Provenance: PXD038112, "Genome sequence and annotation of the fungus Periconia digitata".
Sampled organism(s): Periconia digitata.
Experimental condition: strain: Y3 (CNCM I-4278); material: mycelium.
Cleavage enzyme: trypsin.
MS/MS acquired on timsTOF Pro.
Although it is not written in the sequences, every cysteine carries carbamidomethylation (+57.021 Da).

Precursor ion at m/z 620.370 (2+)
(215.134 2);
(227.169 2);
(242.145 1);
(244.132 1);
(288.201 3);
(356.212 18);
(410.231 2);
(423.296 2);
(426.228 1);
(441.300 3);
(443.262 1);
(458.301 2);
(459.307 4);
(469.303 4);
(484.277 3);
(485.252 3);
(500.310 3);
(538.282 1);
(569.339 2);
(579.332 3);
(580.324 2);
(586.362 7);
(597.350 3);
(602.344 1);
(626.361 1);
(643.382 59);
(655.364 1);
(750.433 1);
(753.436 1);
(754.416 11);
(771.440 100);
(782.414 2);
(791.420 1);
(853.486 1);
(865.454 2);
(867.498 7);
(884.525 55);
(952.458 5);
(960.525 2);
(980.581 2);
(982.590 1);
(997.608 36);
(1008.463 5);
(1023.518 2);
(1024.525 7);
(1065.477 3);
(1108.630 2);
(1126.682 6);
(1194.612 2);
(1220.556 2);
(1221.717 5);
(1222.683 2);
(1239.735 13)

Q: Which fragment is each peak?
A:
- 215.134: a(2)
- 288.201: y(2)
- 356.212: b(3)
- 441.300: a(4)
- 458.301: y(4)
- 469.303: b(4)
- 569.339: y(5)-NH3
- 580.324: b(5)-NH3
- 586.362: y(5)
- 597.350: b(5)
- 626.361: y(6)-NH3
- 643.382: y(6)
- 754.416: y(7)-NH3
- 771.440: y(7)
- 867.498: y(8)-NH3
- 884.525: y(8)
- 980.581: y(9)-NH3
- 997.608: y(9)
- 1108.630: y(10)-H2O
- 1239.735: precursor

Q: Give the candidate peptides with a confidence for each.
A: LEIIQGQAVLR, firm

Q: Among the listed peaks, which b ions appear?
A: b3, b4 and b5.